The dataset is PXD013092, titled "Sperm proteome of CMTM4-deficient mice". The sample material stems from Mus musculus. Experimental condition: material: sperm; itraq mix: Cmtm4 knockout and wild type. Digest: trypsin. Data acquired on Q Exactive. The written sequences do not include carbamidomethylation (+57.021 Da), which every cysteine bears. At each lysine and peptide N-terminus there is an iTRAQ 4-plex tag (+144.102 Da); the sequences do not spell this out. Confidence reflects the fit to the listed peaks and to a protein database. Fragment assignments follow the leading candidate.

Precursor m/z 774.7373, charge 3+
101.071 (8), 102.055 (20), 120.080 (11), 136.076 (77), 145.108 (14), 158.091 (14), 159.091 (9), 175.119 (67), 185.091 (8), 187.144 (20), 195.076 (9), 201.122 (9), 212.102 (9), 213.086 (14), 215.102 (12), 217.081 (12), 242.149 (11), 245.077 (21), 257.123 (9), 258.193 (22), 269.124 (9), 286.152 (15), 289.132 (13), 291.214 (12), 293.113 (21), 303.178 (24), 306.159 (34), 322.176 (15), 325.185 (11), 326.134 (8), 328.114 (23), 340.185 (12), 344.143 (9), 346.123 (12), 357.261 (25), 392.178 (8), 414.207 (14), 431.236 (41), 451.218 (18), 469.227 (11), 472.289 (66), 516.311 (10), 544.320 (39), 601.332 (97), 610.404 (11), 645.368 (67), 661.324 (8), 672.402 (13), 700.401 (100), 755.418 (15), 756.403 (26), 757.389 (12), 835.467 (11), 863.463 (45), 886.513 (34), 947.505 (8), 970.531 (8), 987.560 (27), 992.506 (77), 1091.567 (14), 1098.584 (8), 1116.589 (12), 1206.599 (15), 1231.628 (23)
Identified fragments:
y_1: 175.119
y_2: 303.178
y_3: 431.236
y_4: 544.320
y_5: 645.368
y_7: 886.513
y_8: 987.560
y_10: 1231.628
b_1: 258.193
b_2: 357.261
b_3: 472.289
b_4: 601.332
b_5: 700.401
b_6: 863.463
b_7: 992.506
b_8: 1091.567
b_9: 1206.599
y_1-NH3: 158.091
y_2-NH3: 286.152
y_3-NH3: 414.207
y_6-H2O: 755.418
y_6-NH3: 756.403
y_8-NH3: 970.531
y_9-H2O: 1098.584
a_5: 672.402
a_6: 835.467
int VN[+0.9840]: 215.102
int N[+0.9840]E-CO: 217.081
int IQ: 242.149
int N[+0.9840]E: 245.077
int QQ: 257.123
int YE: 293.113
int VN[+0.9840]E-H2O: 326.134
int DET-H2O: 328.114
int VN[+0.9840]E: 344.143
int DET: 346.123
imm Q: 101.071
imm E: 102.055
imm Y: 136.076
cleaved tag: 145.108
Sequence: LVN[+0.9840]EVYEVDETIQTLQQR - almost certain, 99%
Modified residues: deamidation on N3
Molecular formula: C98[13C]3H164N25[15N]O36
Theoretical neutral mass: 2321.1873 Da
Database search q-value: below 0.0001
Measured neutral mass: 2321.190 Da
Residues whose order the peaks leave open: I12-Q13